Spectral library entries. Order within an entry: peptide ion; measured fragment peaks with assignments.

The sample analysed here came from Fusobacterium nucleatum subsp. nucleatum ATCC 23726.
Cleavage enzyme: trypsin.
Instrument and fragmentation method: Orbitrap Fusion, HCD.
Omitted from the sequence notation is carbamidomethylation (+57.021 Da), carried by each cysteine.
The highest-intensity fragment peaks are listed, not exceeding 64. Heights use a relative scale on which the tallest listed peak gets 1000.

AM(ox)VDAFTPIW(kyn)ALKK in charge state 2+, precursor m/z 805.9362
{136.075, 97}
{138.054, 941}
{147.111, 119} y1
{155.081, 98} b2-CH4SO
{157.133, 168}
{173.429, 240}
{173.468, 63}
{175.119, 141}
{183.148, 62} int(PI-CO)
{202.053, 605}
{207.113, 64}
{211.146, 75} int(PI)
{219.079, 1000} b2
{228.171, 83}
{242.188, 74}
{244.091, 58}
{245.094, 59}
{247.111, 77} int(M(ox)V)
{254.148, 67} b3-CH4SO
{275.206, 133} y2
{286.142, 95} int(VDA)
{318.147, 81} b3
{357.181, 75}
{358.205, 105}
{362.139, 80} int(M(ox)VD)
{369.177, 143} b4-CH4SO
{375.198, 92}
{387.274, 107}
{388.294, 109} y3
{401.218, 296} int(PIW(kyn))
{405.150, 138}
{420.181, 58}
{433.178, 175} b4
{435.185, 68} int(DAFT)
{440.218, 70}
{459.333, 110} y4
{472.255, 282} int(PIW(kyn)A)
{502.264, 75} int(TPIW(kyn))
{504.223, 93}
{573.297, 94}
{585.335, 141} int(PIW(kyn)AL)
{587.275, 106}
{632.357, 76}
{649.410, 151} y5
{650.400, 70}
{688.352, 84}
{746.461, 64}
{762.483, 58} y6
{859.540, 689} y7
{906.439, 104}
{960.585, 413} y8
{1002.546, 56}
{1003.537, 57}
{1078.597, 56}
{1090.595, 62}
{1106.567, 61}
{1107.649, 327} y9
{1160.638, 66}
{1178.689, 293} y10
{1180.682, 72}
{1293.712, 308} y11
{1295.693, 86}
{1392.788, 253} y12
{1394.640, 61}
Match probability: 90%